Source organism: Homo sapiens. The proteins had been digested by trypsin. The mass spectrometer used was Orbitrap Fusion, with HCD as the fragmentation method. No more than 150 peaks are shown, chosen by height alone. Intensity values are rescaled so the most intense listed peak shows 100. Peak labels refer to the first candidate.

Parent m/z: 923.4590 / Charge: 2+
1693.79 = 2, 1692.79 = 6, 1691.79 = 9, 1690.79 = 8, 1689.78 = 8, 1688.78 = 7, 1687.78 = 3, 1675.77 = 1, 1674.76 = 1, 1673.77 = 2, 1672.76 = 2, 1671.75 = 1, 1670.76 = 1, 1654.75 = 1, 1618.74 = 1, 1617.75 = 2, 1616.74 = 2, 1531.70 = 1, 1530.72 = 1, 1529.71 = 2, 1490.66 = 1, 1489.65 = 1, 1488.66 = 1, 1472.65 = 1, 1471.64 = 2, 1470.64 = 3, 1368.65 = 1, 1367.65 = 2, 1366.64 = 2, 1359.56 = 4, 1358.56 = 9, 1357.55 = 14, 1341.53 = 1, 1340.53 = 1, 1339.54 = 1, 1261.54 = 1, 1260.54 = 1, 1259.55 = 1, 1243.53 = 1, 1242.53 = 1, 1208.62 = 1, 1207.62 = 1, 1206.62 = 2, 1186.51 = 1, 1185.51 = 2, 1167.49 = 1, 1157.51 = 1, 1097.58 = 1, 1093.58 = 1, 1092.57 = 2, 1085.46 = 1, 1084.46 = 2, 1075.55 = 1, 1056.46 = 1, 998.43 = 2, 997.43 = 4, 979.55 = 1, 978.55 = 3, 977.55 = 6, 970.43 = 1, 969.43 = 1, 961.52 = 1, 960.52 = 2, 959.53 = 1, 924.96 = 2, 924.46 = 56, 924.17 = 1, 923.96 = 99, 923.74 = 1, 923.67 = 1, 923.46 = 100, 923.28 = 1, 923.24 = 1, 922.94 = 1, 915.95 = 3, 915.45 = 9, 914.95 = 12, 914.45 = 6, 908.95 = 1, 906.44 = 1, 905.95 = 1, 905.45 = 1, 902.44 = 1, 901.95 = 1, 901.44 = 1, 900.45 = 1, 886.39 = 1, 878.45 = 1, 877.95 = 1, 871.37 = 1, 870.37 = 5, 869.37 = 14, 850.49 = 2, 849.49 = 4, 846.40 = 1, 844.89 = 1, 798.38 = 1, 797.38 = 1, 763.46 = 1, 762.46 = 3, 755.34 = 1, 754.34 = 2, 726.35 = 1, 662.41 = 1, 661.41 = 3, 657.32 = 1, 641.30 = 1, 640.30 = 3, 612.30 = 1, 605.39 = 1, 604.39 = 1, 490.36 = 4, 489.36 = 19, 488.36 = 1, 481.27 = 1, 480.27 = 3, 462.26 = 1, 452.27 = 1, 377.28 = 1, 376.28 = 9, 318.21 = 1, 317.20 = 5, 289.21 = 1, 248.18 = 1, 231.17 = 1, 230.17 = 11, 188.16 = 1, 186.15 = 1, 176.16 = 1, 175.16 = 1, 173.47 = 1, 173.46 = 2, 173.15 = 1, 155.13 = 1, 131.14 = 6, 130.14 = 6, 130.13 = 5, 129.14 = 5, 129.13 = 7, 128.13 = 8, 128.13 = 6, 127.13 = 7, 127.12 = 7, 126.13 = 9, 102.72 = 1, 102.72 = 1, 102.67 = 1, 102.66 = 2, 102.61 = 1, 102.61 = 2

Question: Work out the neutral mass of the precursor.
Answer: From (m/z − 1.00728) × 2 we get 1844.903 Da.

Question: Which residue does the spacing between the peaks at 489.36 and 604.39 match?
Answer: Taking the difference yields 115.03, in agreement with aspartate (D), residue mass 115.03.

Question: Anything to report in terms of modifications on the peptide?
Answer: Yes: a TMT 6/10/11-plex tag on the N-terminus, carbamidomethylation on C3 and a TMT 6/10/11-plex tag on K12.

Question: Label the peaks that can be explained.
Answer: 376.28 [y1 +K[TMT6plex]] | 489.36 [y2 +I] | 604.39 [y3 +D] | 661.41 [y4 +G] | 762.46 [y5 +T] | 849.49 [y6 +S] | 977.55 [y7 +Q] | 1092.57 [y8 +D] | 1206.62 [y9 +N] | 1366.64 [y10 +C[Carbamidomethyl]] | 1529.71 [y11 +Y] | 317.20 [b1 +[TMT6plex]-S] | 480.27 [b2 +Y] | 640.30 [b3 +C[Carbamidomethyl]] | 754.34 [b4 +N] | 869.37 [b5 +D] | 997.43 [b6 +Q] | 1084.46 [b7 +S] | 1185.51 [b8 +T] | 1242.53 [b9 +G] | 1357.55 [b10 +D] | 1470.64 [b11 +I] | 959.53 [y7-H2O] | 960.52 [y7-NH3] | 1075.55 [y8-NH3] | 462.26 [b2-H2O] | 1167.49 [b8-H2O] | 1339.54 [b10-H2O] | 1340.53 [b10-NH3] | 289.21 [a1] | 452.27 [a2] | 612.30 [a3] | 726.35 [a4] | 969.43 [a6] | 1056.46 [a7] | 1157.51 [a8] | 914.45 [precursor-H2O^2] | 914.95 [precursor-NH3^2] | 923.46 [precursor^2] | 230.17 [intact tag] | 126.13 [reporter] | 127.12 [reporter] | 127.13 [reporter] | 128.13 [reporter] | 128.13 [reporter] | 129.13 [reporter] | 129.14 [reporter] | 130.13 [reporter] | 130.14 [reporter] | 131.14 [reporter] | 231.17 [intact tag isotope] | 318.21 [b1 isotope] | 377.28 [y1 isotope] | 481.27 [b2 isotope] | 490.36 [y2 isotope] | 605.39 [y3 isotope] | 641.30 [b3 isotope] | 662.41 [y4 isotope] | 755.34 [b4 isotope] | 763.46 [y5 isotope] | 850.49 [y6 isotope] | 870.37 [b5 isotope] | 871.37 [b5 2nd isotope] | 915.45 [precursor-NH3^2 isotope] | 915.95 [precursor-NH3^2 2nd isotope] | 923.96 [precursor^2 isotope] | 924.46 [precursor^2 2nd isotope] | 924.96 [precursor^2 3rd isotope] | 961.52 [y7-NH3 isotope] | 970.43 [a6 isotope] | 978.55 [y7 isotope] | 979.55 [y7 2nd isotope] | 998.43 [b6 isotope] | 1085.46 [b7 isotope] | 1093.58 [y8 isotope] | 1186.51 [b8 isotope] | 1207.62 [y9 isotope] | 1208.62 [y9 2nd isotope] | 1243.53 [b9 isotope] | 1341.53 [b10-NH3 isotope] | 1358.56 [b10 isotope] | 1359.56 [b10 2nd isotope] | 1367.65 [y10 isotope] | 1368.65 [y10 2nd isotope] | 1471.64 [b11 isotope] | 1472.65 [b11 2nd isotope] | 1530.72 [y11 isotope]

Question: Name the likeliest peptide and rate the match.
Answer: [TMT6plex]-SYC[Carbamidomethyl]NDQSTGDIK[TMT6plex] (very high, 99%)

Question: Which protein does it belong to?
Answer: Hypoxanthine-guanine phosphoribosyltransferase (HPRT1, P00492), residues 104 to 115.

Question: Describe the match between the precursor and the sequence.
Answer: theoretical_mz=923.4563; error=+2.9 ppm.